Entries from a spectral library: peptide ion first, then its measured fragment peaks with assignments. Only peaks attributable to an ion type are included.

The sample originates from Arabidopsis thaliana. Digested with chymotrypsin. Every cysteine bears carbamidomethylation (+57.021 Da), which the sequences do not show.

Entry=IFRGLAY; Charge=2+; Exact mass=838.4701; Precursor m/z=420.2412
237.646  5 b4++
400.239  7 b3-NH3
411.242  3 prec-H2O++
417.258  9 b3
446.289  20 a4
457.254  14 b4-NH3
474.283  21 b4
559.373  100 a5
570.333  2 b5-NH3
579.323  19 y5
587.369  64 b5
630.409  82 a6
658.405  65 b6
726.395  95 y6
END
How sure: 0.99